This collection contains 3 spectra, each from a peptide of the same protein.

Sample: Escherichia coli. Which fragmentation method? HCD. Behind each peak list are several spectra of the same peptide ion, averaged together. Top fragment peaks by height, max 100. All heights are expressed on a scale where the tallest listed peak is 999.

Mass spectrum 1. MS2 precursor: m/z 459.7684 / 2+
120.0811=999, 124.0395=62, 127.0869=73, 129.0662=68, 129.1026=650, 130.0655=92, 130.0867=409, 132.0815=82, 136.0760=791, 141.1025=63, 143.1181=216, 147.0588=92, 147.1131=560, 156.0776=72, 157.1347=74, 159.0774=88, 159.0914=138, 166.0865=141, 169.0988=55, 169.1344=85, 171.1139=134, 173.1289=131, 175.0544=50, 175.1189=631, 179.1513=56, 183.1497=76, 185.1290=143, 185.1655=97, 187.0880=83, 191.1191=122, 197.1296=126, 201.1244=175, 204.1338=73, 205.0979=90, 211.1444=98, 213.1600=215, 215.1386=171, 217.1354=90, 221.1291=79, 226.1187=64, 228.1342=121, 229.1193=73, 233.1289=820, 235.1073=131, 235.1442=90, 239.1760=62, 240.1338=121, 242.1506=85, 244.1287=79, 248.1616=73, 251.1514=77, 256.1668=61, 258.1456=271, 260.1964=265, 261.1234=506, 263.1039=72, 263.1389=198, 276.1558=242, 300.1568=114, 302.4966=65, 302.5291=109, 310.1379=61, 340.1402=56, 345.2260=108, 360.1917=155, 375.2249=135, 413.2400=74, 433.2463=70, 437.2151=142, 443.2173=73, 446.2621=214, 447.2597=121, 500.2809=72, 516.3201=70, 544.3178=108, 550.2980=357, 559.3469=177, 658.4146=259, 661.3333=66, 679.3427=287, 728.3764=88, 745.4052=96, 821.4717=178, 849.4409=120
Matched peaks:
| m/z | ion |
|---|---|
| 147.1131 | y1 +K |
| 276.1558 | y2 +E |
| 375.2249 | y3 +V |
| 446.2621 | y4 +A |
| 559.3469 | y5 +L |
| 658.4146 | y6 +V |
| 821.4717 | y7 +Y |
| 261.1234 | b2 +PY |
| 360.1917 | b3 +V |
| 544.3178 | b5 +LA |
| 129.1026 | y1-H2O |
| 130.0867 | y1-NH3 |
| 258.1456 | y2-H2O |
| 233.1289 | a2 |
| 516.3201 | a5 |
| 300.1568 | int. AVE |
| 413.2400 | int. LAVE |
| 447.2597 | int. YVLA |
| 136.0760 | imm Y |
Possible identities: {"PYVLAVEK": "99%"}

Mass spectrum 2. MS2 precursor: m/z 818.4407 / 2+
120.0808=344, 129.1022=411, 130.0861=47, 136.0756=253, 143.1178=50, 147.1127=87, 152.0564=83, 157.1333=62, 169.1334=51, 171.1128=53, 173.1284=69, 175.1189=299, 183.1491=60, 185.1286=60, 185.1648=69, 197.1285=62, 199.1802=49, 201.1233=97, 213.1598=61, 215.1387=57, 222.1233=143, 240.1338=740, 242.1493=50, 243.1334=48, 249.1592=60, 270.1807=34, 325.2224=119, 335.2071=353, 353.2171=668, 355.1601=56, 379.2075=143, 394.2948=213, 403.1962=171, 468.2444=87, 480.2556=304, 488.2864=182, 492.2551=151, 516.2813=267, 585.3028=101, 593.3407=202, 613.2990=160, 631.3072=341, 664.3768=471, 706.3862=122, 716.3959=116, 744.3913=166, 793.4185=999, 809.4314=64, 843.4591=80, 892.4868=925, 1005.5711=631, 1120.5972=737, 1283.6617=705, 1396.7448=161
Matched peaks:
| m/z | ion |
|---|---|
| 175.1189 | y1 +R |
| 379.2075 | y3 +GF |
| 480.2556 | y4 +T |
| 593.3407 | y5 +I |
| 664.3768 | y6 +A |
| 793.4185 | y7 +E |
| 892.4868 | y8 +V |
| 1005.5711 | y9 +L |
| 1120.5972 | y10 +D |
| 1283.6617 | y11 +Y |
| 1396.7448 | y12 +I |
| 240.1338 | b2 +Q[Gln->pyro-Glu]K |
| 353.2171 | b3 +I |
| 516.2813 | b4 +Y |
| 631.3072 | b5 +D |
| 744.3913 | b6 +L |
| 843.4591 | b7 +V |
| 222.1233 | b2-H2O |
| 335.2071 | b3-H2O |
| 613.2990 | b5-H2O |
| 325.2224 | a3 |
| 488.2864 | a4 |
| 716.3959 | a6 |
| 809.4314 | precursor-H2O 2+ |
| 157.1333 | int. AI-CO |
| 185.1286 | int. AI |
| 185.1648 | int. LV-CO |
| 197.1285 | int. IT-H2O |
| 213.1598 | int. LV |
| 215.1387 | int. IT |
| 120.0808 | imm F |
| 136.0756 | imm Y |
Possible identities: {"Q[Gln->pyro-Glu]KIYDLVEAITGFR": "99%"}

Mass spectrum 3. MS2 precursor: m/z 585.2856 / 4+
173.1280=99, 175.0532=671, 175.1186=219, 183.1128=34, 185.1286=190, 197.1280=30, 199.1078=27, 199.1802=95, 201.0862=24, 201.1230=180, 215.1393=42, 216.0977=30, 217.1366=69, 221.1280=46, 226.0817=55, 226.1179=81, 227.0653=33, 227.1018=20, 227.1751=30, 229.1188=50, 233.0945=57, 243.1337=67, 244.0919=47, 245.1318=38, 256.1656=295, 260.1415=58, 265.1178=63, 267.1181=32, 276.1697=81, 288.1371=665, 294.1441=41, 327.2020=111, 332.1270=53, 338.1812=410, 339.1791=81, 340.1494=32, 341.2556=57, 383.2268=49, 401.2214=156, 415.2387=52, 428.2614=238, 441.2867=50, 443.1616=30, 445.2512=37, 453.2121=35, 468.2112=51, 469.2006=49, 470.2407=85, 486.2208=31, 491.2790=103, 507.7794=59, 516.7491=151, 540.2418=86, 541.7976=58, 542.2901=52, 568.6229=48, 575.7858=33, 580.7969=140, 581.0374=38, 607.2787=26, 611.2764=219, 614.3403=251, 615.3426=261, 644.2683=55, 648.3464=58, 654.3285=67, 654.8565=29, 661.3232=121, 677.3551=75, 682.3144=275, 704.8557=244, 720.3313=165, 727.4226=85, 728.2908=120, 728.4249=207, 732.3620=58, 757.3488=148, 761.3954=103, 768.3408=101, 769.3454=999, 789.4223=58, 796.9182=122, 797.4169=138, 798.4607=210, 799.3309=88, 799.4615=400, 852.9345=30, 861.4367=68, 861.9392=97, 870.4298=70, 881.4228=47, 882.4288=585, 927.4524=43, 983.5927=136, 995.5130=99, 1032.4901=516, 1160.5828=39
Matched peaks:
| m/z | ion |
|---|---|
| 175.1186 | y1 +R |
| 491.2790 | y4 +GMK |
| 677.3551 | y5 +W |
| 339.1791 | y5 2+ |
| 1032.4901 | y8 +PEE |
| 516.7491 | y8 2+ |
| 1160.5828 | y9 +K |
| 580.7969 | y9 2+ |
| 654.3285 | y10 2+ +F |
| 704.8557 | y11 2+ +T |
| 470.2407 | y11 3+ |
| 761.3954 | y12 2+ +L |
| 796.9182 | y13 2+ +A |
| 861.4367 | y14 2+ +E |
| 661.3232 | y16 3+ +EM |
| 244.0919 | b2 +QD |
| 486.2208 | b4 +LE |
| 852.9345 | y14-NH3 2+ |
| 226.0817 | b2-H2O |
| 227.0653 | b2-NH3 |
| 340.1494 | b3-NH3 |
| 728.2908 | b6-H2O |
| 799.3309 | b7-H2O |
| 216.0977 | a2 |
| 581.0374 | precursor-NH3 4+ |
| 332.1270 | int. MEA |
| 797.4169 | y13 2+ isotope |
| 861.9392 | y14 2+ isotope |
Possible identities: {"QDLEMEALTFKPEEWGMKR": "99%"}

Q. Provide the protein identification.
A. NADH-quinone oxidoreductase subunit C/D (nuoC, P33599).

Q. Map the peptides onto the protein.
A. QDLEMEALTFKPEEWGMKR (186-204), PYVLAVEK (282-289), QKIYDLVEAITGFR (340-353).

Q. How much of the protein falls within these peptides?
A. Sequence coverage is 7% (41 of 596 residues).